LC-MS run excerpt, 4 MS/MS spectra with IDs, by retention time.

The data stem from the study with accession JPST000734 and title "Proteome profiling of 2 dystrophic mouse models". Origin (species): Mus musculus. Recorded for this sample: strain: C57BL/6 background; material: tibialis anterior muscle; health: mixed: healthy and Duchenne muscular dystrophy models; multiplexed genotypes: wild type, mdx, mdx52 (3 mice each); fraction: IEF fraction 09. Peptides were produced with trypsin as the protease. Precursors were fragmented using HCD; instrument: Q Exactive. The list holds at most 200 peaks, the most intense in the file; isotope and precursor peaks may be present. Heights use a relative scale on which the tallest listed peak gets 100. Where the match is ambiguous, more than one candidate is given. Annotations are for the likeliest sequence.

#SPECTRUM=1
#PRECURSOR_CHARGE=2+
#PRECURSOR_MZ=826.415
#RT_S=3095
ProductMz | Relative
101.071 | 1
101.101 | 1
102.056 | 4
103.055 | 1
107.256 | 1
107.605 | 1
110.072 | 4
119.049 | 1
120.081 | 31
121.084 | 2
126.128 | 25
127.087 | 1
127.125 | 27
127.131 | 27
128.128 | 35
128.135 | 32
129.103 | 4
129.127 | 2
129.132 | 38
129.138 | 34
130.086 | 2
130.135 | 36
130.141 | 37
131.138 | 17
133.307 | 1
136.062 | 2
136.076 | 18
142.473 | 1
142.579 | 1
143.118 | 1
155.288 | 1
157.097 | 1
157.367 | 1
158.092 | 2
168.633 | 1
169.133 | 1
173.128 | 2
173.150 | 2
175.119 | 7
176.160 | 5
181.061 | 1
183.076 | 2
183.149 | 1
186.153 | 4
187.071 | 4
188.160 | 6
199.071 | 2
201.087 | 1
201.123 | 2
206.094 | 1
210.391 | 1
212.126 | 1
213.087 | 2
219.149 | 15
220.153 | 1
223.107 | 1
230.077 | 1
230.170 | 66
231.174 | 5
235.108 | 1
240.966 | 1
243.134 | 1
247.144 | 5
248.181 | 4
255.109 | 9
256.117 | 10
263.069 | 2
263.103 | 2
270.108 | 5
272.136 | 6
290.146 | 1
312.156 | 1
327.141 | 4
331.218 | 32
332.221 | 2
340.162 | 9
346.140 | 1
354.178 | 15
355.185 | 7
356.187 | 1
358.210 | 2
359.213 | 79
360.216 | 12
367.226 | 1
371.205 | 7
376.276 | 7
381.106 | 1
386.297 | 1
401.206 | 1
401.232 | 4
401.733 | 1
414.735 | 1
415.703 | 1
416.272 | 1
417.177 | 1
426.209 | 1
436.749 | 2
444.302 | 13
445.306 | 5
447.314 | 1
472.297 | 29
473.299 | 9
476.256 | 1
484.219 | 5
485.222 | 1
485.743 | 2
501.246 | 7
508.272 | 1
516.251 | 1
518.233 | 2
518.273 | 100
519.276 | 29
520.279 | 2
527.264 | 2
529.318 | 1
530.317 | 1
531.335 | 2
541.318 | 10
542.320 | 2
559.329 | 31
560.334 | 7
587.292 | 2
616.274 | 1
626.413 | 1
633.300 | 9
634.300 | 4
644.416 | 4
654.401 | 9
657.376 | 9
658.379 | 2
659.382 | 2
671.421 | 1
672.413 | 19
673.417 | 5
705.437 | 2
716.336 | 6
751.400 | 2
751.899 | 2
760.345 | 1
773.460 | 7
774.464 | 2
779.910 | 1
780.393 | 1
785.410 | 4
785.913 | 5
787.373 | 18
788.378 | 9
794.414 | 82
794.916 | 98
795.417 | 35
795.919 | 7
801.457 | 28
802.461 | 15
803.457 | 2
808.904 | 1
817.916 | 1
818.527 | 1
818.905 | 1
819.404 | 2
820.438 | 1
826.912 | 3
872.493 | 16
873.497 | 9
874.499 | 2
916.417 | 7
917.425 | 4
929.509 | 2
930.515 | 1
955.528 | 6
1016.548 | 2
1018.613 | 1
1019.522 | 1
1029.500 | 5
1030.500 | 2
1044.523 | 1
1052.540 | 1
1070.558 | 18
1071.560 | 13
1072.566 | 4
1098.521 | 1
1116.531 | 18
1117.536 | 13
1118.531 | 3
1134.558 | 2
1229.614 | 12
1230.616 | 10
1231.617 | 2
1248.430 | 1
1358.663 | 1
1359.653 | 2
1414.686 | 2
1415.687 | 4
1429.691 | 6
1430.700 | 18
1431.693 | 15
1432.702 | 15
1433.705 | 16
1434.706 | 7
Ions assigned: 175.119 y1 +R, 272.136 y2 +D[Dehydrated], 371.205 y3 +V, 518.273 y4 +F, 633.300 y5 +D, 359.213 b1 +[TMT6plex]-E, 472.297 b2 +I, 559.329 b3 +S, 672.413 b4 +L, 801.457 b5 +E, 872.493 b6 +A, 1019.522 b7 +M[Oxidation], 1134.558 b8 +D, 158.092 y1-17, 255.109 y2-17, 354.178 y3-17, 501.246 y4-17, 616.274 y5-17, 716.336 y6-64, 787.373 y7-64, 916.417 y8-64, 1029.500 y9-64, 1116.531 y10-64, 1229.614 y11-64, 541.318 b3-18, 654.401 b4-18, 955.528 b7-64, 1070.558 b8-64, 331.218 a1, 444.302 a2, 531.335 a3, 644.416 a4, 773.460 a5, 794.414 parent-64^2+, 173.128 int(IS-28), 183.076 int(EA-18), 201.087 int(EA), 201.123 int(IS), 219.149 int(FV-28), 235.108 int(DF-28), 243.134 int(LE), 247.144 int(FV), 263.069 int(M[Oxidation]D), 263.103 int(DF), 401.206 int(SLEA), 102.056 imm(E), 120.081 imm(F), 230.170 whole tag, 126.128 reporter, 127.125 reporter, 127.131 reporter, 128.128 reporter, 128.135 reporter, 129.127 reporter, 129.132 reporter, 129.138 reporter, 130.135 reporter, 130.141 reporter, 131.138 reporter, 121.084 imm(F) M+1, 220.153 int(FV-28) M+1, 231.174 whole tag M+1, 332.221 a1 M+1, 355.185 y3-17 M+1, 356.187 y3-17 M+2, 360.216 b1 M+1, 445.306 a2 M+1, 473.299 b2 M+1, 519.276 y4 M+1, 520.279 y4 M+2, 542.320 b3-18 M+1, 560.334 b3 M+1, 634.300 y5 M+1, 673.417 b4 M+1, 774.464 a5 M+1, 788.378 y7-64 M+1, 794.916 parent-64^2+ M+1, 795.417 parent-64^2+ M+2, 795.919 parent-64^2+ M+3, 802.461 b5 M+1, 803.457 b5 M+2, 873.497 b6 M+1, 874.499 b6 M+2, 917.425 y8-64 M+1, 1030.500 y9-64 M+1, 1071.560 b8-64 M+1, 1072.566 b8-64 M+2, 1117.536 y10-64 M+1, 1118.531 y10-64 M+2, 1230.616 y11-64 M+1, 1231.617 y11-64 M+2
Plausible peptides: {"[TMT6plex]-EISLEAM[Oxidation]DFVD[Dehydrated]R": "90%"}
Monoisotopic mass: 1650.8126 Da; Protein match: Titin (Ttn, A2ASS6); Protein positions: 33262-33273

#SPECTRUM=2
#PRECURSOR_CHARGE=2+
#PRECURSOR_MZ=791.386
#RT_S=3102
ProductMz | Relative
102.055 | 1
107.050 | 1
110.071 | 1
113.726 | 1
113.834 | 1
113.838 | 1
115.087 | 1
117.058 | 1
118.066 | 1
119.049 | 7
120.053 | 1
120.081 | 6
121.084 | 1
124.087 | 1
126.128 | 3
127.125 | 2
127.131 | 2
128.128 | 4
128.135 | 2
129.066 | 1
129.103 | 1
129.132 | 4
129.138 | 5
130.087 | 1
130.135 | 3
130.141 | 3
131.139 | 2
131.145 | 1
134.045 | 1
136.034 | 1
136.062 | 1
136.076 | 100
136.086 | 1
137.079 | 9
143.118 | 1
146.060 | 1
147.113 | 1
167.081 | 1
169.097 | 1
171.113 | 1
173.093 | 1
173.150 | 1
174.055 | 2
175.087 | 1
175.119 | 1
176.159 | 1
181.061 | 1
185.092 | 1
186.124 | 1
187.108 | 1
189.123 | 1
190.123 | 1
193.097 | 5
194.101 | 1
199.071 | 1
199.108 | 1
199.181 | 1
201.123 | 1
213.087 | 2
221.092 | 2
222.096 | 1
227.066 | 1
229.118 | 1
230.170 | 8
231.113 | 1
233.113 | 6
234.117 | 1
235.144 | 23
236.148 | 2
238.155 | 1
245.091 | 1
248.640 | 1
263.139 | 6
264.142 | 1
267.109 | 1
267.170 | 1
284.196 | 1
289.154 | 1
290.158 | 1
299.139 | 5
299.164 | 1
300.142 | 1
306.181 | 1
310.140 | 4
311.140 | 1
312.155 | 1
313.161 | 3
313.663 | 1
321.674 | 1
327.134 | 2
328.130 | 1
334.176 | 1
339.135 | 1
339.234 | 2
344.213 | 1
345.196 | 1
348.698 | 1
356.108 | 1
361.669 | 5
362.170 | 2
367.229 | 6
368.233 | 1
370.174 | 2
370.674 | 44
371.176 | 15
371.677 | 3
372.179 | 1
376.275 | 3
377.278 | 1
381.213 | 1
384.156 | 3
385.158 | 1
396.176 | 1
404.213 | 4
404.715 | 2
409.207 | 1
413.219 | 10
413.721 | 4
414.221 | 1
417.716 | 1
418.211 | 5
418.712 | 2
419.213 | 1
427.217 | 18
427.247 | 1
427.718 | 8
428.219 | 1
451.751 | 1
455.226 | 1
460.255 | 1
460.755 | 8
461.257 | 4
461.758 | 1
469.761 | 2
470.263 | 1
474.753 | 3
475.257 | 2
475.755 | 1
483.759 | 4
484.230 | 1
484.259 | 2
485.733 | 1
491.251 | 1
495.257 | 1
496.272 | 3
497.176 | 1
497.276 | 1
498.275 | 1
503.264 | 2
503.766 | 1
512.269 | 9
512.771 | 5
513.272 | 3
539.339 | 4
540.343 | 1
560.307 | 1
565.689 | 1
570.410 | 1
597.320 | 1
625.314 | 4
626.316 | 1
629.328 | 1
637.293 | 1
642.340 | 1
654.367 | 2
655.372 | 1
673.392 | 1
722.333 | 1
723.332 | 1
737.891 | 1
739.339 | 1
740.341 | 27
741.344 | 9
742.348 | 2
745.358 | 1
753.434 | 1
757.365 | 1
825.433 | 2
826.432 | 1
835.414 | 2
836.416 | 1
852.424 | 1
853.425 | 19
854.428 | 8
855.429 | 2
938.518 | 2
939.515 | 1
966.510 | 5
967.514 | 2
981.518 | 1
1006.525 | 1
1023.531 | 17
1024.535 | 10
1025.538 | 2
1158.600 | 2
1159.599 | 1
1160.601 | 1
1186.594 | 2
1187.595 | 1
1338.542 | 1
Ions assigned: 134.045 y1 +D, 233.113 y2 +V, 396.176 y3 +Y, 367.229 b1 +[TMT6plex]-H, 496.272 b2 +E, 625.314 b3 +E, 740.341 b4 +D, 853.425 b5 +L, 427.217 b5^2+, 966.510 b6 +L, 483.759 b6^2+, 1023.531 b7 +G, 512.269 b7^2+, 1186.594 b8 +Y, 722.333 b4-18, 835.414 b5-18, 418.211 b5-18^2+, 474.753 b6-18^2+, 503.264 b7-18^2+, 339.234 a1, 597.320 a3, 825.433 a5, 938.518 a6, 1158.600 a8, 143.118 int(LG-28), 171.113 int(LG), 193.097 int(GY-28), 201.123 int(DL-28), 221.092 int(GY), 229.118 int(DL), 235.144 int(YV-28), 263.139 int(YV), 284.196 int(LLG), 299.139 int(YY-28), 327.134 int(YY), 334.176 int(LGY), 384.156 int(GYY), 102.055 imm(E), 110.071 imm(H), 136.076 imm(Y), 230.170 whole tag, 126.128 reporter, 127.125 reporter, 127.131 reporter, 128.128 reporter, 128.135 reporter, 129.132 reporter, 129.138 reporter, 130.135 reporter, 130.141 reporter, 131.139 reporter, 131.145 reporter, 137.079 imm(Y) M+1, 194.101 int(GY-28) M+1, 222.096 int(GY) M+1, 234.117 y2 M+1, 236.148 int(YV-28) M+1, 264.142 int(YV) M+1, 300.142 int(YY-28) M+1, 368.233 b1 M+1, 385.158 int(GYY) M+1, 418.712 b5-18^2+ M+1, 419.213 b5-18^2+ M+2, 427.718 b5^2+ M+1, 428.219 b5^2+ M+2, 475.257 b6-18^2+ M+1, 475.755 b6-18^2+ M+2, 484.259 b6^2+ M+1, 497.276 b2 M+1, 498.275 b2 M+2, 503.766 b7-18^2+ M+1, 512.771 b7^2+ M+1, 513.272 b7^2+ M+2, 626.316 b3 M+1, 723.332 b4-18 M+1, 741.344 b4 M+1, 742.348 b4 M+2, 826.432 a5 M+1, 836.416 b5-18 M+1, 854.428 b5 M+1, 855.429 b5 M+2, 939.515 a6 M+1, 967.514 b6 M+1, 1024.535 b7 M+1, 1025.538 b7 M+2, 1159.599 a8 M+1, 1160.601 a8 M+2, 1187.595 b8 M+1
Plausible peptides: {"[TMT6plex]-HEEDLLGYYVD": "99%"}
Monoisotopic mass: 1580.7561 Da; Protein match: Myomesin 2 (Myom2, Q14BI5); Protein positions: 637-647

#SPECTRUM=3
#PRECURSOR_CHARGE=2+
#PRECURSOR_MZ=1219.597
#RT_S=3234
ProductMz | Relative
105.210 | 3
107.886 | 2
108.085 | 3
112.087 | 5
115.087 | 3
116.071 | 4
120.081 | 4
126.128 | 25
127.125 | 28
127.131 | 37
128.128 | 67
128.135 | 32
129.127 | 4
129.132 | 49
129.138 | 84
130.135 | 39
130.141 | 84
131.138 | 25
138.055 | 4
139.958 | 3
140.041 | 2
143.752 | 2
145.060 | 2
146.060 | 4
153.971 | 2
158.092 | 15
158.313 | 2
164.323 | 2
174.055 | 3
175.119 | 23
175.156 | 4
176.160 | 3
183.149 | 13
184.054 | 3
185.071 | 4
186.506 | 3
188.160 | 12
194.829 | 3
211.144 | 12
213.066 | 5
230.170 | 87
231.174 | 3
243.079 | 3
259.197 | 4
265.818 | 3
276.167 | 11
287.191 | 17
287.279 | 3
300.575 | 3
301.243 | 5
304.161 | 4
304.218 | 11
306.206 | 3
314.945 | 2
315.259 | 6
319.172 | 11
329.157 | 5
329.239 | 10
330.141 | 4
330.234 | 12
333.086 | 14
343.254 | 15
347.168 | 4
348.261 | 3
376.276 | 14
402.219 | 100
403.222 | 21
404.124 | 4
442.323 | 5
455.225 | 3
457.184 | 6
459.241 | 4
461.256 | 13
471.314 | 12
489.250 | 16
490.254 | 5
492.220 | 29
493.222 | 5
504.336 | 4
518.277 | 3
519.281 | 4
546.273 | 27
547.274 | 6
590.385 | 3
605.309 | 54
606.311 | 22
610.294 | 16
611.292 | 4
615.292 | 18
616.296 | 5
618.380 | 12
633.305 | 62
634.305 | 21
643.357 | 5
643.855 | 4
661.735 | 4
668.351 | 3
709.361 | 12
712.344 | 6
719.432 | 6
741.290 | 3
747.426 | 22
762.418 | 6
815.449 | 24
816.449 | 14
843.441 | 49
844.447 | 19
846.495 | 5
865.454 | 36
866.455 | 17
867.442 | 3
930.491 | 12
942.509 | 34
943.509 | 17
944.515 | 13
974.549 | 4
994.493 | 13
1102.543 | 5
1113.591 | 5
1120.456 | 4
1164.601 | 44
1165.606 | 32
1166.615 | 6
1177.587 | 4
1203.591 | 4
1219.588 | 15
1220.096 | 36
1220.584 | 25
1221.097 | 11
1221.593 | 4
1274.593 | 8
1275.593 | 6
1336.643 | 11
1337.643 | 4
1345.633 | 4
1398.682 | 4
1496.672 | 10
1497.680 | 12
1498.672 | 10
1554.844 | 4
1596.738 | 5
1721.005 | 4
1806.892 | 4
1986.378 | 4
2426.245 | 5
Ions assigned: 175.119 y1 +R, 319.172 y3 +GS, 610.294 y5 +TW[Trp->Kynurenin], 709.361 y6 +V, 865.454 y8 +GV, 994.493 y9 +E, 1164.601 y11 +AV, 1336.643 y13 +GD, 1496.672 y14 +C[Carbamidomethyl], 287.191 b1 +[TMT6plex]-G, 402.219 b2 +D, 489.250 b3 +S, 546.273 b4 +G, 633.305 b5 +S, 843.441 b7 +PL, 942.509 b8 +V, 1102.543 b9 +C[Carbamidomethyl], 1274.593 b11 +GD, 1345.633 b12 +A, 158.092 y1-17, 492.220 y4-17, 615.292 b5-18, 712.344 b6-18, 259.197 a1, 461.256 a3, 518.277 a4, 605.309 a5, 815.449 a7, 1219.588 parent^2+, 145.060 int(SG), 183.149 int(PL-28), 211.144 int(PL), 333.086 int(C[Carbamidomethyl]GD), 404.124 int(C[Carbamidomethyl]GDA), 112.087 imm(R-17), 230.170 whole tag, 126.128 reporter, 127.125 reporter, 127.131 reporter, 128.128 reporter, 128.135 reporter, 129.127 reporter, 129.132 reporter, 129.138 reporter, 130.135 reporter, 130.141 reporter, 131.138 reporter, 231.174 whole tag M+1, 403.222 b2 M+1, 490.254 b3 M+1, 493.222 y4-17 M+1, 547.274 b4 M+1, 606.311 a5 M+1, 611.292 y5 M+1, 616.296 b5-18 M+1, 634.305 b5 M+1, 816.449 a7 M+1, 844.447 b7 M+1, 866.455 y8 M+1, 943.509 b8 M+1, 944.515 b8 M+2, 1165.606 y11 M+1, 1166.615 y11 M+2, 1220.096 parent^2+ M+1, 1275.593 b11 M+1, 1337.643 y13 M+1, 1497.680 y14 M+1, 1498.672 y14 M+2
Plausible peptides: {"[TMT6plex]-GDSGSPLVC[Carbamidomethyl]GDAVEGVVTW[Trp->Kynurenin]GSR": "90%"}
Monoisotopic mass: 2437.1746 Da; Protein match: Complement factor D (Cfd, P03953); Protein positions: 207-228

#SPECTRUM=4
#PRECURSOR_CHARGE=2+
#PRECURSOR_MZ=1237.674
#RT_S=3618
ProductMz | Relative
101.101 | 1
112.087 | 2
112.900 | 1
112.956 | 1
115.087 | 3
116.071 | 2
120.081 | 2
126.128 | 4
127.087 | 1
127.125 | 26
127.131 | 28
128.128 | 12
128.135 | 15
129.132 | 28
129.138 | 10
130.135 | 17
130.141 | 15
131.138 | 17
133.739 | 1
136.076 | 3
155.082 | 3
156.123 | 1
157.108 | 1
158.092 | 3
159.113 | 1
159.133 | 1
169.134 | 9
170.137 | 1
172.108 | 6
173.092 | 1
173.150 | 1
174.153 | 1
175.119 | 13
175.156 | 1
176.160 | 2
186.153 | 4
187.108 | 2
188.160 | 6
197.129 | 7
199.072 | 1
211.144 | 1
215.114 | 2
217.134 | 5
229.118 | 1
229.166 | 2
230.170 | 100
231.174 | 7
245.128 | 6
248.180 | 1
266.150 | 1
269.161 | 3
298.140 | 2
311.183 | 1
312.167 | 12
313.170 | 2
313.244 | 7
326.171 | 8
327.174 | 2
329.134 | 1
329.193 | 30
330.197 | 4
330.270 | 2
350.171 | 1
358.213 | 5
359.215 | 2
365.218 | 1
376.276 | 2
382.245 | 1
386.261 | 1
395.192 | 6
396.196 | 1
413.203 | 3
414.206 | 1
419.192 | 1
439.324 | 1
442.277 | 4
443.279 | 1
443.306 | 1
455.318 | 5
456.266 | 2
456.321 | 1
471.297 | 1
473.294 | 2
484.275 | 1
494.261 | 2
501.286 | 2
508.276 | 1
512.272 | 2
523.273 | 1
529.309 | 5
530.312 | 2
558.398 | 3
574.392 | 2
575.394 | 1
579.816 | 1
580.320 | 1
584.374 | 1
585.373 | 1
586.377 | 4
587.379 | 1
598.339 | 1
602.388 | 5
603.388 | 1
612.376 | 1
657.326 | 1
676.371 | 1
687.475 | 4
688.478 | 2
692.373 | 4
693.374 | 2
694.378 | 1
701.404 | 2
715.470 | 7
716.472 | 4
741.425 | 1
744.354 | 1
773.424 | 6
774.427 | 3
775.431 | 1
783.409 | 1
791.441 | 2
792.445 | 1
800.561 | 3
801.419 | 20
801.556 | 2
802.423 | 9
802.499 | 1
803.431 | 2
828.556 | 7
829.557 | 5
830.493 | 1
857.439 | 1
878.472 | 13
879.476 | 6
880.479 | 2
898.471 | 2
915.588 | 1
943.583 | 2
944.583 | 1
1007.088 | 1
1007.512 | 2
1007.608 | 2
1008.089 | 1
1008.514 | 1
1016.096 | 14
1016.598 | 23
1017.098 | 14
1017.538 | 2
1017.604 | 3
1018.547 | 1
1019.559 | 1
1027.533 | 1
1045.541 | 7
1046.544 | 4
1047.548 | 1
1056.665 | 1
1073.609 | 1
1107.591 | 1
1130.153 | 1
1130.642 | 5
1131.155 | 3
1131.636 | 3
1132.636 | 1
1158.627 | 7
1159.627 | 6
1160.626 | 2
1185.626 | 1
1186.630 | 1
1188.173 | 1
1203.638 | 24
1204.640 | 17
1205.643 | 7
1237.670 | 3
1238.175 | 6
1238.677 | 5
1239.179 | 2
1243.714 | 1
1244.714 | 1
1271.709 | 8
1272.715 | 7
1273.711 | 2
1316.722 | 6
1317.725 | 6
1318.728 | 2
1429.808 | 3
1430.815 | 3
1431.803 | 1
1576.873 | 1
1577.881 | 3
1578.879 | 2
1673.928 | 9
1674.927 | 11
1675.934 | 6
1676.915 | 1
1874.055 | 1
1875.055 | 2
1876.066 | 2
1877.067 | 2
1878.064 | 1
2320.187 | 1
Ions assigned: 175.119 y1 +R, 329.193 y3 +PG, 442.277 y4 +I, 529.309 y5 +S, 692.373 y6 +Y, 791.441 y7 +V, 878.472 y8 +S, 1007.512 y9 +E, 1203.638 y11 +PV, 1316.722 y12 +L, 1429.808 y13 +L, 1576.873 y14 +F, 1673.928 y15 +P, 801.419 b4, 898.471 b5 +P, 1045.541 b6 +F, 1158.627 b7 +L, 1271.709 b8 +L, 157.108 y1-18, 158.092 y1-17, 215.114 y2-17, 311.183 y3-18, 312.167 y3-17, 773.424 y7-18, 1185.626 y11-18, 783.409 b4-18, 1027.533 b6-18, 676.371 b9-17^2+, 1243.714 a8, 1237.670 parent^2+, 326.171 int(PVE), 350.171 int(SVY), 358.213 int(PFL), 413.203 int(PVES), 471.297 int(PFLL), 512.272 int(PVESV), 112.087 imm(R-17), 120.081 imm(F), 136.076 imm(Y), 230.170 whole tag, 126.128 reporter, 127.125 reporter, 127.131 reporter, 128.128 reporter, 128.135 reporter, 129.132 reporter, 129.138 reporter, 130.135 reporter, 130.141 reporter, 131.138 reporter, 231.174 whole tag M+1, 313.170 y3-17 M+1, 327.174 int(PVE) M+1, 330.197 y3 M+1, 359.215 int(PFL) M+1, 414.206 int(PVES) M+1, 443.279 y4 M+1, 530.312 y5 M+1, 693.374 y6 M+1, 694.378 y6 M+2, 774.427 y7-18 M+1, 775.431 y7-18 M+2, 792.445 y7 M+1, 802.423 b4 M+1, 803.431 b4 M+2, 879.476 y8 M+1, 880.479 y8 M+2, 1008.514 y9 M+1, 1046.544 b6 M+1, 1047.548 b6 M+2, 1159.627 b7 M+1, 1160.626 b7 M+2, 1186.630 y11-18 M+1, 1204.640 y11 M+1, 1205.643 y11 M+2, 1238.175 parent^2+ M+1, 1238.677 parent^2+ M+2, 1239.179 parent^2+ M+3, 1244.714 a8 M+1, 1272.715 b8 M+1, 1273.711 b8 M+2, 1317.725 y12 M+1, 1318.728 y12 M+2, 1430.815 y13 M+1, 1674.927 y15 M+1, 1675.934 y15 M+2
Plausible peptides: {"[TMT6plex]-DLDK[Succinyl]PFLLPVESVYSIPGR": "90%"}
Monoisotopic mass: 2473.3307 Da; Protein match: Elongation factor Tu, mitochondrial (Tufm, Q8BFR5); Protein positions: 253-271